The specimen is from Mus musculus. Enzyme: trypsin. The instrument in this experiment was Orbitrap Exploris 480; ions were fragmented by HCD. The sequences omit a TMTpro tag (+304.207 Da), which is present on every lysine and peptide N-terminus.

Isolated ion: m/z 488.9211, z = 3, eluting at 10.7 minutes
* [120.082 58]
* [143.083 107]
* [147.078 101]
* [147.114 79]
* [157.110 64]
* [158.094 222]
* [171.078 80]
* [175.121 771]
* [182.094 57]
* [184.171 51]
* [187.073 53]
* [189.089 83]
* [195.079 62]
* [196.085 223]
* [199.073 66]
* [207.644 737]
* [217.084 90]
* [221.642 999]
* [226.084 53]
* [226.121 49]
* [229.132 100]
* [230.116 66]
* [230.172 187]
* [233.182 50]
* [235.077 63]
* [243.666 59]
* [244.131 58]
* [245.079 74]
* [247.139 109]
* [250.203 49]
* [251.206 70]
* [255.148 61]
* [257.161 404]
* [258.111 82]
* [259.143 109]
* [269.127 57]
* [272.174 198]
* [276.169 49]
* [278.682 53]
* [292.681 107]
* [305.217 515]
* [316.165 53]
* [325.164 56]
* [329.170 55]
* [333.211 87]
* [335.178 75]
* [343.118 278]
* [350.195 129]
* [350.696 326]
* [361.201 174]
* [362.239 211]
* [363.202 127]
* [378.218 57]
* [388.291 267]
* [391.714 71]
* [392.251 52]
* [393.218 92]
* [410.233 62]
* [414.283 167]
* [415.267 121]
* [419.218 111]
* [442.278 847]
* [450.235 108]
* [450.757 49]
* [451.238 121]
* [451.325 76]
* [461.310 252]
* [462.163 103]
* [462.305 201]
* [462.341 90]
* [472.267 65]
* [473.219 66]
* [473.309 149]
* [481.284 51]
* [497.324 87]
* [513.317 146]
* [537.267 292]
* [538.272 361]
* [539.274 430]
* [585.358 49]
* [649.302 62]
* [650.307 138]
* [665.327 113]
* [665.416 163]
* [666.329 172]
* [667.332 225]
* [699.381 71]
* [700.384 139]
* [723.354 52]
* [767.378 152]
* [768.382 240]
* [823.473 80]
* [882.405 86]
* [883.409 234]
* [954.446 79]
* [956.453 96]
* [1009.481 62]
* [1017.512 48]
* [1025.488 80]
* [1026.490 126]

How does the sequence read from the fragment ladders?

The precursor at m/z 488.9211, charge 3+, has a neutral mass of 1463.741 Da.

y series, read from the C-terminus, beginning at water plus a proton (19.018):
y1 175.121: +156.103 = R
y2 276.169: +101.048 = T
y3 363.202: +87.033 = S
y4 450.235: +87.033 = S
y5 537.267: +87.032 = S
y6 665.327: +128.060 = Q
Last y ion to MH+: 799.42 = a gap that this step does not resolve

The b ladder begins at 1.007 (a proton) and is read from the N-terminus:
b1 442.278: +441.271 = H with the terminal +304.21
b2 513.317: +71.039 = A
b? 699.381: +186.064 = a mass that would fit W, or A + D, or E + G

The complement of y 665.327 lies 101.05 from b 699.381: T

The steps fix HA{186.064}TQSSSTR, where a mass stands for residues that they leave open.

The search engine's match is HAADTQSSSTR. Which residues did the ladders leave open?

186.064 = AD (calculated 186.064)
The whole peptide comes to 1463.729 Da, against 1463.741 measured.

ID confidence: 0.99
Identified fragments:
  157.110 y1-H2O
  158.094 y1-NH3
  175.121 y1
  221.642 b1(2+)
  257.161 b2(2+)
  258.111 int AAD
  259.143 y2-NH3
  276.169 y2
  292.681 b3(2+)
  305.217 whole tag
  350.195 b4(2+)
  363.202 y3
  391.714 b5-H2O(2+)
  414.283 a1
  442.278 b1
  450.235 y4
  513.317 b2
  537.267 y5
  665.327 y6
  699.381 b4